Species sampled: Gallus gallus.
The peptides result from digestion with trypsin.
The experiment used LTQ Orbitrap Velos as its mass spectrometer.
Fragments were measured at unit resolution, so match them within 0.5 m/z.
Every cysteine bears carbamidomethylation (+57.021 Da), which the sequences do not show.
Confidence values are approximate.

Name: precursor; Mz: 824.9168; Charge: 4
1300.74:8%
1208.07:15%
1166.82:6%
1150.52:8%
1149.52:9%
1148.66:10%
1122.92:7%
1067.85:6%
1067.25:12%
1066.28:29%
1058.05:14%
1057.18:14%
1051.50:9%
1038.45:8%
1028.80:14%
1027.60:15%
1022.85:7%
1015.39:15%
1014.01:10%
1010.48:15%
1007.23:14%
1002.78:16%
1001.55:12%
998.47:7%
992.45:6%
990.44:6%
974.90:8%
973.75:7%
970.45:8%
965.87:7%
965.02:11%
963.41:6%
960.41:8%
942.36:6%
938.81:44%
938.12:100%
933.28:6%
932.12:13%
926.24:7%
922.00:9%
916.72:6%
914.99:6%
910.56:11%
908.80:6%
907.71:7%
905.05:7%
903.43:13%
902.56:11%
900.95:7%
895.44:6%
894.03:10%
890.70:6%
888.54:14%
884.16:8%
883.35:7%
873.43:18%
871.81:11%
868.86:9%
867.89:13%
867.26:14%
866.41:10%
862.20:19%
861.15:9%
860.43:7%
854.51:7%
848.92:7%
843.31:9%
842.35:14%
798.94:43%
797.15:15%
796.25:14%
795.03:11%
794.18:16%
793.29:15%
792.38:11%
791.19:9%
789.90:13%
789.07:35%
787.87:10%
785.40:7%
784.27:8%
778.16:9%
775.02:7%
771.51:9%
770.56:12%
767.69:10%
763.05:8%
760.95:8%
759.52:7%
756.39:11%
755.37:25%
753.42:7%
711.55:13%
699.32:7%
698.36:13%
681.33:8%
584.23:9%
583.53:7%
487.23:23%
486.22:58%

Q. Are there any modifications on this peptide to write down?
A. Yes. Modification entry: methylation on K16.

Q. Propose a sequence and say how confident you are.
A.
1. FAGDNRNLIYITCHLK(me)VTPADQGPDPQNK 85%
2. something unlisted 15%

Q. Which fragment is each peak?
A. 486.22 y(4) | 698.36 y(6) | 699.32 y(6) M+1 | 755.37 y(7) | 756.39 y(7) M+1 | 866.41 y(8)-NH3 | 883.35 y(8) | 888.54 b(8) | 938.12 b(25)^3 | 998.47 y(9) | 1001.55 b(9) | 1010.48 y(18)^2 | 1066.28 b(18)^2

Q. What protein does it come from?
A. Zona pellucida sperm-binding protein 3 (ZP3, P79762), residues 283 to 311.